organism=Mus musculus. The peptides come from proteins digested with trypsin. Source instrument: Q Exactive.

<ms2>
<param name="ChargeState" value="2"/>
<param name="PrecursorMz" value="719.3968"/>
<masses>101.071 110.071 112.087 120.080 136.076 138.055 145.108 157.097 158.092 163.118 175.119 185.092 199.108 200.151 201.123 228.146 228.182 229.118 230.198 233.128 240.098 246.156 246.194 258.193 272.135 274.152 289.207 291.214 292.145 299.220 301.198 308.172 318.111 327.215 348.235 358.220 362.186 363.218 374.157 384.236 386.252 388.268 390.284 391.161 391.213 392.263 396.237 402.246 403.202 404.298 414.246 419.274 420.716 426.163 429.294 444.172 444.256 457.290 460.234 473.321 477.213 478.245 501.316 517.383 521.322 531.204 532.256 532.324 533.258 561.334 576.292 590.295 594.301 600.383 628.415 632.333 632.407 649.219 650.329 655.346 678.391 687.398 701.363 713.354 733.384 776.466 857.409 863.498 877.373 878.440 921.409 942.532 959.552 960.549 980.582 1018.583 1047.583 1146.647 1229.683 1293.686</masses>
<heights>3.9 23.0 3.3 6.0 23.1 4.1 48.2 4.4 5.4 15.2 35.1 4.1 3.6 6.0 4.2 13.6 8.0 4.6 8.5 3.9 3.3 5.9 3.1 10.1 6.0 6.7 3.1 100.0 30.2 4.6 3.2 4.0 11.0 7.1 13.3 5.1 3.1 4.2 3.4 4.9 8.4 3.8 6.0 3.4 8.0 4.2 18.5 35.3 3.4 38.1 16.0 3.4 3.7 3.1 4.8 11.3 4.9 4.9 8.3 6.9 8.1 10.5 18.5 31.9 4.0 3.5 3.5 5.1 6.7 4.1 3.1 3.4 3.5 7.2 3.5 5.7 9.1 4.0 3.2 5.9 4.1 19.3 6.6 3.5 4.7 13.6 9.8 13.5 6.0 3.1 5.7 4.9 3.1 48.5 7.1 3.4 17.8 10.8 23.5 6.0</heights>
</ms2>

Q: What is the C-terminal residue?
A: Lysine, written K.

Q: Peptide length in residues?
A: 11 residues in total.

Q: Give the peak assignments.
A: 145.108 [intact tag], 291.214 [y1], 292.145 [b1], 327.215 [b2-CH4SO], 363.218 [a2], 391.213 [b2], 404.298 [y2], 414.246 [b3-CH4SO], 444.172 [int PSGSD], 460.234 [b3-H2O], 478.245 [b3], 517.383 [y3], 632.407 [y4], 687.398 [p-CH4SO++], 776.466 [y6], 857.409 [b8-CH4SO], 863.498 [y7], 921.409 [b8], 942.532 [y8-H2O], 960.549 [y8], 1047.583 [y9], 1146.647 [y10]

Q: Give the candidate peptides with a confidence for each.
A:
1. [iTRAQ4plex]-M[Oxidation]VSPSGSDLLK[iTRAQ4plex] 0.99